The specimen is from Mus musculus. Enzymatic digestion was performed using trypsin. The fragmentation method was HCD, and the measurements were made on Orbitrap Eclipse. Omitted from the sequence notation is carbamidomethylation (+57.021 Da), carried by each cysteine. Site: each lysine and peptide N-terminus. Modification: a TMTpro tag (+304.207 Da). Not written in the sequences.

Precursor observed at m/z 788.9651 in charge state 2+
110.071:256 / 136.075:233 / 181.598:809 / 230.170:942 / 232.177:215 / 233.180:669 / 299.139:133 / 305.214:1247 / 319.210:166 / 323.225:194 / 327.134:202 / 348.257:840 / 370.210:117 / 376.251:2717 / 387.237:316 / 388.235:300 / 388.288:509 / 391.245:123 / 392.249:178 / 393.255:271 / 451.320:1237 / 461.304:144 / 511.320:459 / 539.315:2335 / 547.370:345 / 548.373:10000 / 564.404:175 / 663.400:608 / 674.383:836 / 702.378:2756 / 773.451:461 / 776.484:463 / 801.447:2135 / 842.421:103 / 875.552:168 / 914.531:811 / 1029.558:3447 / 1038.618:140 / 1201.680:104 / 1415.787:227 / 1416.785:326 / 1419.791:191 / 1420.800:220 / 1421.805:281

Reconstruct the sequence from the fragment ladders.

Precursor: m/z 788.9651; charge: 2+; neutral mass: 1575.916 Da.

y series, C-terminal end first, starting from the mass of water plus a proton (19.018):
y1 451.320: +432.302 = K(+304.21)
y2 548.373: +97.053 = P
y3 663.400: +115.027 = D
y4 776.484: +113.084 = L/I
y5 875.552: +99.068 = V
y6 1038.618: +163.066 = Y
y7 1201.680: +163.062 = Y
Last y ion to whole peptide (MH+): 375.24 = A with the terminal +304.21

b-ion ladder, read starting at the N-terminus, from a single proton (1.007):
b1 376.251: +375.244 = A with the terminal +304.21
b2 539.315: +163.064 = Y
b3 702.378: +163.063 = Y
b4 801.447: +99.069 = V
b5 914.531: +113.084 = L/I
b6 1029.558: +115.027 = D
From: last b ion; to: whole peptide (MH+ - H2O); difference: 529.35 = a gap that fits K(+304.21) + P (order open)

It matches AYYVLDPK, which is 1575.916 Da by calculation. Telling L from I takes more than these masses.

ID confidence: 0.99
Peak identities: 136.075 -> immonium Y | 299.139 -> internal-YY-CO | 305.214 -> tag ion | 327.134 -> internal-YY | 348.257 -> a1 | 376.251 -> b1 | 451.320 -> y1 | 511.320 -> a2 | 539.315 -> b2 | 548.373 -> y2 | 663.400 -> y3 | 674.383 -> a3 | 702.378 -> b3 | 773.451 -> a4 | 776.484 -> y4 | 801.447 -> b4 | 875.552 -> y5 | 914.531 -> b5 | 1029.558 -> b6 | 1038.618 -> y6 | 1201.680 -> y7